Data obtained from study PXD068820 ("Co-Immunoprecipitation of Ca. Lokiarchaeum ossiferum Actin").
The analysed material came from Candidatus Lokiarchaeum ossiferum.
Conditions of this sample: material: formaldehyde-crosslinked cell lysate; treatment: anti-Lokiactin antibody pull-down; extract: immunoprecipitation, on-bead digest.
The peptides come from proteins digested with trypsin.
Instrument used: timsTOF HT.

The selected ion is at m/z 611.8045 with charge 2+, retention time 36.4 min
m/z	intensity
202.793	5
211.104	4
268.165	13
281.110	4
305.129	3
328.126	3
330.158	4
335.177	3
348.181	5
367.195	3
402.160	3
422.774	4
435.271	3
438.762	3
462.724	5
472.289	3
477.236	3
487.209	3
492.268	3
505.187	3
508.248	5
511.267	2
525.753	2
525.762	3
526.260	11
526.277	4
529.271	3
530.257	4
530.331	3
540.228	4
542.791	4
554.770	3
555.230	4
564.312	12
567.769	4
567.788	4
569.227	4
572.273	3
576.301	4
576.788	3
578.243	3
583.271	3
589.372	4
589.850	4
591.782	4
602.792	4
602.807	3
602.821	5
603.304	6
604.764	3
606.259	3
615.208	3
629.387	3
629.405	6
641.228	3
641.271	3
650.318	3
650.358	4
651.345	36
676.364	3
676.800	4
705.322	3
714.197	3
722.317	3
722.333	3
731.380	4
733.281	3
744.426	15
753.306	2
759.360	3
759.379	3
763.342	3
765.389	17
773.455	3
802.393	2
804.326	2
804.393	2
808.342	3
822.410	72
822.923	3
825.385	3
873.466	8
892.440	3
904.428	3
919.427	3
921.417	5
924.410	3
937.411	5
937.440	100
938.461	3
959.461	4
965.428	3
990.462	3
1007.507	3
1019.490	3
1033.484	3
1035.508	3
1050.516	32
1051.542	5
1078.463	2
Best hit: ATLDGNSEFLR (prob. 0.99)
Theoretical neutral mass: 1221.5990 Da | Precursor mass error: -3.7 ppm | Cleavages seen: 7 of 10 | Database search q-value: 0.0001
Fragment annotation:
268.165: b3-H2O
435.271: y3
477.236: int(SEFL)
525.762: y9++
564.312: y4
567.769: y10-NH3++
572.273: b6
602.807: precursor-H2O++
603.304: precursor-NH3++
651.345: y5
765.389: y6
804.393: y7-H2O
822.410: y7
919.427: y8-H2O
937.440: y8
1033.484: y9-NH3
1050.516: y9